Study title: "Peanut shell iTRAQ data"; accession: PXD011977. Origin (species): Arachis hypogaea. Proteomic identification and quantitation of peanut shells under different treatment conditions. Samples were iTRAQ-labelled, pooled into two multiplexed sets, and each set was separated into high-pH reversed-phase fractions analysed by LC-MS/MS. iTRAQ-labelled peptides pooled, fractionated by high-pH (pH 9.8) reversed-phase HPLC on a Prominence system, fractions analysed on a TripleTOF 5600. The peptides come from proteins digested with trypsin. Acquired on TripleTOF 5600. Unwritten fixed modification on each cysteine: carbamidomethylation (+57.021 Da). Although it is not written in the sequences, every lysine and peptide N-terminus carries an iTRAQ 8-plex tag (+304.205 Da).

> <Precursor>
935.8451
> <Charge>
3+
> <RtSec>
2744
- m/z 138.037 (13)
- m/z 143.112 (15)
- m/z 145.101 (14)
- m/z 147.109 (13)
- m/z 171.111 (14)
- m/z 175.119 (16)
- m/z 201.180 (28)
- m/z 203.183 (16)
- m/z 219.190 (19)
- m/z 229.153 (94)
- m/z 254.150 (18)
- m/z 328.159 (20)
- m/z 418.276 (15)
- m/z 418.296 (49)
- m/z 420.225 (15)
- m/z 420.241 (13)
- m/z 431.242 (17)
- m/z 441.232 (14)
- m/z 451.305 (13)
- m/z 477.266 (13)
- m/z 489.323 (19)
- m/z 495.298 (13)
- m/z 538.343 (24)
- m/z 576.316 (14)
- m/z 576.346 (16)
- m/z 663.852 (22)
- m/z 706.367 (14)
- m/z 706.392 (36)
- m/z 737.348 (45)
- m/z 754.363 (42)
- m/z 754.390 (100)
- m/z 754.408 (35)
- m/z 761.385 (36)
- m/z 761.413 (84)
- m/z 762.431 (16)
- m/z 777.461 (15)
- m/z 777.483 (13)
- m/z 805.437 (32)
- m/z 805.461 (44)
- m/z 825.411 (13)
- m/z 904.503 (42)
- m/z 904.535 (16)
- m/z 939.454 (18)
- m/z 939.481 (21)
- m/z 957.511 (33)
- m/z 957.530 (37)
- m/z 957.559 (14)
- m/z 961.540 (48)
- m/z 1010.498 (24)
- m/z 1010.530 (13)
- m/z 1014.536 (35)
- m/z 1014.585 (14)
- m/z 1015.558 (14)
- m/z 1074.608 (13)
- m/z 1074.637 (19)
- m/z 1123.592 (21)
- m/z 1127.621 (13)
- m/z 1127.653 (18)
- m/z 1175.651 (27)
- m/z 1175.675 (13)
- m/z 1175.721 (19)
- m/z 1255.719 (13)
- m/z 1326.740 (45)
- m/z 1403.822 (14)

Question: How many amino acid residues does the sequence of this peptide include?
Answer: A total of 25 residues.

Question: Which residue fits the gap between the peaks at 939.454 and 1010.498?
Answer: The spacing comes out at 71.044. That corresponds to alanine (A), residue mass 71.037.

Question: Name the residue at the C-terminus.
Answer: That is arginine (R).

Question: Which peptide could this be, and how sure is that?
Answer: DGVGQPVGIQALATALANAPPEQQR
Confidence in the match: 0.99

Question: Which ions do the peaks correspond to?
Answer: y6 at 754.390, b5 at 761.413, y6-NH3 at 737.348, b11 at 1326.740, b7 at 957.530, b8 at 1014.536, y9 at 1010.498, y10 at 1123.592, int. PVG at 254.150, y8 at 939.454, y3 at 431.242, y1 at 175.119, y7 at 825.411, b1 at 420.241, b9 at 1127.621, b10 at 1255.719, b2 at 477.266

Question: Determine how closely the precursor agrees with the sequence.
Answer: Error +1.7 ppm vs. calculated m/z 935.8435.

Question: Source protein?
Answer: Polyadenylate-binding protein (Ahy_A06g030930, A0A445CXW8), residues 555 to 579; number of other genes with the same peptide: 1.

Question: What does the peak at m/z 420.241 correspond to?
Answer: The ion observed at m/z 420.241 is b1. It represents the first residue (D), charge 1+.